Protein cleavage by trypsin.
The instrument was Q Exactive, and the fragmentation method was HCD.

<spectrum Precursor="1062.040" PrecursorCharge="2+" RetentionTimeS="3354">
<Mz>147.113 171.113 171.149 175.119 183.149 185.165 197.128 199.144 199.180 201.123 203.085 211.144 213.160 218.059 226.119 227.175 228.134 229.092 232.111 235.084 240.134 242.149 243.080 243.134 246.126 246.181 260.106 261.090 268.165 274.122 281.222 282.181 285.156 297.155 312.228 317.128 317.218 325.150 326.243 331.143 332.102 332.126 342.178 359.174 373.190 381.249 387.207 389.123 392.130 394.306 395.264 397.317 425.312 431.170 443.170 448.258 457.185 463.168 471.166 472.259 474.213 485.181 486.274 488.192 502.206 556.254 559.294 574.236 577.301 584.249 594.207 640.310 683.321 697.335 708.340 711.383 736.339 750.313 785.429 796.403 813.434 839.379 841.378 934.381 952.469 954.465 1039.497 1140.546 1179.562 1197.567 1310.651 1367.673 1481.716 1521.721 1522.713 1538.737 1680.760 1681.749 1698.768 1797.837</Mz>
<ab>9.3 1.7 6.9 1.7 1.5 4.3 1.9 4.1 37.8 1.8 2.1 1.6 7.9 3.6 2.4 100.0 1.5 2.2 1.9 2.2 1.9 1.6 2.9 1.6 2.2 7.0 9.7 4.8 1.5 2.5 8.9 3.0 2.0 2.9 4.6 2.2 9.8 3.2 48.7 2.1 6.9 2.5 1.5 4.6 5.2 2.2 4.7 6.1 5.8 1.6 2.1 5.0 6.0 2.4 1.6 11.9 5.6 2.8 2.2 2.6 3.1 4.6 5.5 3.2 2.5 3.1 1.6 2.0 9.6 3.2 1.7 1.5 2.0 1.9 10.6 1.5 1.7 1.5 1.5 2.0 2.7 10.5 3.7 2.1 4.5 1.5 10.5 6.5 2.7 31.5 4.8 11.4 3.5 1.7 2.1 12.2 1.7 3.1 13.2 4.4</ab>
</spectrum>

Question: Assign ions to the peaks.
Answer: [(147.113, "y1 +K"), (246.181, "y2 +V"), (317.218, "y3 +A"), (448.258, "y4 +M"), (577.301, "y5 +E"), (708.340, "y6 +M"), (839.379, "y7 +M"), (952.469, "y8 +L"), (1039.497, "y9 +S"), (1140.546, "y10 +T"), (1197.567, "y11 +G"), (1310.651, "y12 +L"), (1367.673, "y13 +G"), (1481.716, "y14 +N"), (1538.737, "y15 +G"), (1698.768, "y16 +C(cam)"), (1797.837, "y17 +V"), (227.175, "b2 +IL"), (326.243, "b3 +V"), (425.312, "b4 +V"), (813.434, "b8"), (559.294, "y5-H2O"), (1179.562, "y11-H2O"), (1521.721, "y15-NH3"), (1680.760, "y16-H2O"), (1681.749, "y16-NH3"), (841.378, "y16-NH3^2"), (796.403, "b8-NH3"), (199.180, "a2"), (397.317, "a4"), (785.429, "a8"), (171.113, "int(GL)"), (171.149, "int(VV-CO)"), (185.165, "int(LV-CO)"), (199.144, "int(VV)"), (201.123, "int(SL)"), (203.085, "int(MA)"), (213.160, "int(LV)"), (218.059, "int(C(cam)G)"), (228.134, "int(GLG)"), (229.092, "int(GNG)"), (232.111, "int(VC(cam)-CO)"), (243.080, "int(ME-H2O)"), (260.106, "int(VC(cam))"), (261.090, "int(ME)"), (285.156, "int(NGL)"), (312.228, "int(LVV)"), (317.128, "int(VC(cam)G)"), (332.102, "int(C(cam)GN)"), (332.126, "int(EMA)"), (342.178, "int(GNGL)"), (359.174, "int(VVC(cam))"), (389.123, "int(C(cam)GNG)"), (392.130, "int(MME)"), (431.170, "int(VC(cam)GN)"), (463.168, "int(MEMA)"), (472.259, "int(LVVC(cam))"), (1522.713, "y15-NH3 iso1")]

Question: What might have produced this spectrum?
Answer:
#1 ILVVC(cam)GNGLGTSLMMEMAVK [0.99]